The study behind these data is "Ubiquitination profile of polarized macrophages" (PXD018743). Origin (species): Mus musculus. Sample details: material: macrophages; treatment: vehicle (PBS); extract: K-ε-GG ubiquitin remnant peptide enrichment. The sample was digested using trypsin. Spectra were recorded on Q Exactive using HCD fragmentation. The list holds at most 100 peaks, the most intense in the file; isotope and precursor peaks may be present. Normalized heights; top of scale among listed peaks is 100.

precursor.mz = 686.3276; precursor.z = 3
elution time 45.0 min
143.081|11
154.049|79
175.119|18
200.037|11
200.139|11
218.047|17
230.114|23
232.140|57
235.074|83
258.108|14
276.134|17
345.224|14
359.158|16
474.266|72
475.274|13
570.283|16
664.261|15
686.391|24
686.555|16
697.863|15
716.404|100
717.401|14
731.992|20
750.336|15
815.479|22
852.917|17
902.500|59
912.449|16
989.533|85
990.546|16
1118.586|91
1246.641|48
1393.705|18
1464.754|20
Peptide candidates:
1. SM(ox)TQEAFQESSVK(gg)ELGR [99%]
Modifications: oxidation on M2 and a diglycine remnant of ubiquitin on K13 | Theoretical neutral mass: 2055.9531 Da | Share of listed intensity explained: 74% | Cleavages seen: 13 of 16 | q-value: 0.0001 | Source protein: SUN domain-containing protein 2 (Sun2, Q8BJS4) | Protein positions: 411-427 | Observed mass: 2055.961 Da | Order not shown by the fragments: S1-M2, T3-E5
Assignments: 716.404 is y5, 1118.586 is y9, 989.533 is y8, 235.074 is b2, 474.266 is y4, 902.500 is y7, 232.140 is y2, 1246.641 is y10, 230.114 is internal TQ, 815.479 is y6, 1464.754 is y12, 175.119 is y1, 1393.705 is y11, 276.134 is internal FQ, 852.917 is y14-NH3^2+, 359.158 is internal TQE, 664.261 is b6, 258.108 is internal QE, 717.401 is y5 M+1, 345.224 is y3